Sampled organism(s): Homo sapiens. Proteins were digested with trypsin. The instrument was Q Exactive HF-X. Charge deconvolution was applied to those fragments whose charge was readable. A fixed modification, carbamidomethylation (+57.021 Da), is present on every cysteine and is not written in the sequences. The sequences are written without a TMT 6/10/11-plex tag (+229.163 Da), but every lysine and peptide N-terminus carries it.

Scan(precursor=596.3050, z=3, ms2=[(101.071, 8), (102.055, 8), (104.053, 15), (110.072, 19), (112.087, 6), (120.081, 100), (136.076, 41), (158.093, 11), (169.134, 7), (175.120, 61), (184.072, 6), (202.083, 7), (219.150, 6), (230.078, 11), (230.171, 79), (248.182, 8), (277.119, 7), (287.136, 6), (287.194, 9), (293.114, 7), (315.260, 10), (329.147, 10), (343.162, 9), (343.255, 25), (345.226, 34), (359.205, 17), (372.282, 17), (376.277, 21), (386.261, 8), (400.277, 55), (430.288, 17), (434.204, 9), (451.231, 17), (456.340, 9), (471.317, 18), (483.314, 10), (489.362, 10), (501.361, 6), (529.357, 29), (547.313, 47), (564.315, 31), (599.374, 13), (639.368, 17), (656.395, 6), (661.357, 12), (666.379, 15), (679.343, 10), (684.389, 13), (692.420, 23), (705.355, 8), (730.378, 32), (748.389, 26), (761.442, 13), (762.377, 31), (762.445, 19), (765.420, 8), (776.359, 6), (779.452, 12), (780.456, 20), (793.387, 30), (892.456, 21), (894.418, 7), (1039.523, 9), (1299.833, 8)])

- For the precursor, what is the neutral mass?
  A neutral mass of 1785.893 Da follows from (m/z − 1.00728) × 3.

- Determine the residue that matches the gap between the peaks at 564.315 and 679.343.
  With a residue mass of 115.027, aspartate (D) matches the gap of 115.028.

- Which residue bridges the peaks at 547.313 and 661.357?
  Observed difference: 114.044. Matching residue: asparagine (N). Residue mass: 114.043.

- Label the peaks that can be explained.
  F immonium (120.081), tag ion (230.171), y1 (175.120), b2 (400.277), b3 (547.313), b5-18 (730.378), y4 (564.315), y6 (793.387), b5 (748.389), y7 (892.456), a2 (372.282), y3 (451.231), M immonium (104.053), b5-64 (684.389), b4 (661.357), internal ND (230.078), y1-17 (158.093), b3-64 (483.314), y5 (679.343), internal VND (329.147), y3-17 (434.204), b1 (287.194), internal NDI (343.162), y8 (1039.523), E immonium (102.055), internal NS (202.083), internal FE (277.119), internal NS-18 (184.072), y6-17 (776.359), y2-17 (287.136), R-17 immonium (112.087)

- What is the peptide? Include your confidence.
  * GIM(ox)NSFVNDIFER [99%]

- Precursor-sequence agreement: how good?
  The mass error is +0.5 ppm, as the calculated m/z is 596.3047.

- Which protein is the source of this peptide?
  Histone H2B type 3-B (H2BC26, Q8N257), residues 61 to 73; number of other genes with the same peptide: 13.

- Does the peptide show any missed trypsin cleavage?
  No.